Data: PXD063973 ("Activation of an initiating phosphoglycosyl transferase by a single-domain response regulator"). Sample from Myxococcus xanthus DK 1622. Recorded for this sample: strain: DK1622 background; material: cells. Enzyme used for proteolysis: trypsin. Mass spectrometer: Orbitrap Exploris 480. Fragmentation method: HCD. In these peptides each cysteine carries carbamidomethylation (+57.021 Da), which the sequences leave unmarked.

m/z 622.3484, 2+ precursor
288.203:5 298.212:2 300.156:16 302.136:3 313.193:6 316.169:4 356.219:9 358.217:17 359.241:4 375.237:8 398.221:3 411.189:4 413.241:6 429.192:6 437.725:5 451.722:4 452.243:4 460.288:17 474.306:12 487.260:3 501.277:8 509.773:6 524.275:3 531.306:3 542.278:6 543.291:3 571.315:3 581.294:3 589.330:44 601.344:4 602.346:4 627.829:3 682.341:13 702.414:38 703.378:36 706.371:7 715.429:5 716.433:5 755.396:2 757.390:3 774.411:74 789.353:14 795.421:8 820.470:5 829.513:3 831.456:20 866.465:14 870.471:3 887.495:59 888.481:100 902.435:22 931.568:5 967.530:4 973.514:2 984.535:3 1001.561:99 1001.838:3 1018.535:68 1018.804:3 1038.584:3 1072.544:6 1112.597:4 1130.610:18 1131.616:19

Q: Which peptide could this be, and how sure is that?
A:
* IELGEIETALR: 98%

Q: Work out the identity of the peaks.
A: 288.203 (y2), 359.241 (y3), 460.288 (y4), 589.330 (y5), 702.414 (y6), 831.456 (y7), 888.481 (y8), 1001.561 (y9), 1130.610 (y10), 356.219 (b3), 413.241 (b4), 542.278 (b5), 571.315 (y5-H2O), 870.471 (y8-H2O), 984.535 (y9-NH3), 1112.597 (y10-H2O), 524.275 (b5-H2O), 300.156 (ELG internal), 302.136 (ETA internal), 1131.616 (y10 iso1)
Likely also present: FTGRPDDLVALTEAYAK, charge 3, m/z 622.99; its peaks: 581.294 (y5), 682.341 (y6), 789.353 (b7), 795.421 (y7), 866.465 (y8), 902.435 (b8), 1072.544 (b10)